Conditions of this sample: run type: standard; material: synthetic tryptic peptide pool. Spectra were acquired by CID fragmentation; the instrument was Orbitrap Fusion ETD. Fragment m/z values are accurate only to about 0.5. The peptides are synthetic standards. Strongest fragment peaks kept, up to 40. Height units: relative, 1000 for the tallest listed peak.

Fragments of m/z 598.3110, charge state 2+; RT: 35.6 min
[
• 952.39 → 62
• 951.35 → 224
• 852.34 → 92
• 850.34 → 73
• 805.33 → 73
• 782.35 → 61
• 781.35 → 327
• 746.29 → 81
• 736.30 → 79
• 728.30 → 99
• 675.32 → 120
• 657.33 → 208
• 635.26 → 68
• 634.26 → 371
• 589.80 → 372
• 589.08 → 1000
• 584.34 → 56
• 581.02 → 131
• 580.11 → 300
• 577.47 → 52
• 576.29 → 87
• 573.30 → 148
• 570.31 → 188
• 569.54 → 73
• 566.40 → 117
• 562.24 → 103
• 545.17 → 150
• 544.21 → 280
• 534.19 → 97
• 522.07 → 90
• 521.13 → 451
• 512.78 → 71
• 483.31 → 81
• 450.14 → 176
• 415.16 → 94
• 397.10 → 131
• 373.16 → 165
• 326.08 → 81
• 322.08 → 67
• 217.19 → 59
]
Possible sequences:
1) ETLAFIAQM[Oxidation]R (99%)
PTMs: oxidation on M9; Molecular formula: C52H86N14O16S; Monoisotopic mass: 1194.6067 Da; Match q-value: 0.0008; Measured neutral mass: 1194.607 Da; Order taken from the database: E1-T2, M9-R10
Marked peaks: {"y2": 322.08, "b3-H2O": 326.08, "b4-H2O": 397.10, "b4": 415.16, "y3": 450.14, "y8(2+)": 483.31, "y4": 521.13, "y4 13C": 522.07, "a5 or y9(2+)": 534.19, "b5-H2O": 544.21, "b5": 562.24, "precursor-H2O(2+)": 589.08, "y5": 634.26, "y5 13C": 635.26, "b6-H2O": 657.33, "b6": 675.32, "b7-H2O": 728.30, "b7": 746.29, "y6": 781.35, "y6 13C": 782.35, "y7": 852.34}